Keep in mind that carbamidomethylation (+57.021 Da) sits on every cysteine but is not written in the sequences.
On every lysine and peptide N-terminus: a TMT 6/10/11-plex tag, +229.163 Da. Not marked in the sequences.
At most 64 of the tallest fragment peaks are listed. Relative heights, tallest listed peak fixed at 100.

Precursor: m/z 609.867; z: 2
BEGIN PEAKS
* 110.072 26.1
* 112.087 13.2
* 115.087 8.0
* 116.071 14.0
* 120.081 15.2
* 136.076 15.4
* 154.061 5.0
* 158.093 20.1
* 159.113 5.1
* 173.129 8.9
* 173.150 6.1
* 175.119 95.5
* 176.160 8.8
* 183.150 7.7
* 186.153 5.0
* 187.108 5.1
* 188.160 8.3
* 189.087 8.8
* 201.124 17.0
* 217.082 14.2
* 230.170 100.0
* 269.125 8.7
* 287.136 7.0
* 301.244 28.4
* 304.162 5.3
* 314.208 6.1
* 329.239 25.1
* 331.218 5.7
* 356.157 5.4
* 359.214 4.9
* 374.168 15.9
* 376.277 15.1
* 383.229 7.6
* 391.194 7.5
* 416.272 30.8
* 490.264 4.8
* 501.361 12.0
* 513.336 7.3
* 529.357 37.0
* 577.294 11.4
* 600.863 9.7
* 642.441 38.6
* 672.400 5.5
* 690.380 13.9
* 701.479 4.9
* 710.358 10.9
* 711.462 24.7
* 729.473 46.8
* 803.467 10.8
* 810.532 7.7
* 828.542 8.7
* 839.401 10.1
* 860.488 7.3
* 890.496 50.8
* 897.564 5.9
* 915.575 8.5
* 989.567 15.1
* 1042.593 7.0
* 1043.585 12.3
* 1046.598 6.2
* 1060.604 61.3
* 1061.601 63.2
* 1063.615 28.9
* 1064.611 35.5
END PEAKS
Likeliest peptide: VSILSVSER - almost certain
Bonds covered: 8 of 8 | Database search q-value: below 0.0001 | Protein: MIP05919p (Dmel\CG4884, Q9VAX9) | Species: Drosophila melanogaster | Measured neutral mass: 1217.719 Da | Order taken from the database: none
Marked peaks: 112.087 imm. R-NH3, 158.093 y1-NH3+, 159.113 int. SV-CO, 173.129 int. SI-CO, 175.119 y1+, 187.108 int. SV, 189.087 int. SE-CO, 201.124 int. SI, 217.082 int. SE, 230.170 tag ion, 287.136 y2-NH3+, 301.244 a1+, 304.162 y2+, 314.208 int. SIL, 329.239 b1+, 374.168 y3-NH3+, 391.194 y3+, 416.272 b2+, 490.264 y4+, 501.361 a3+, 529.357 b3+, 577.294 y5+, 600.863 precursor-H2O++, 642.441 b4+, 690.380 y6+, 701.479 a5+, 711.462 b5-H2O+, 729.473 b5+, 803.467 y7+, 810.532 b6-H2O+, 828.542 b6+, 890.496 y8+, 897.564 b7-H2O+, 915.575 b7+

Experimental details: The sample analysed here came from Drosophila melanogaster. Enzyme: trypsin. Frag. method: HCD.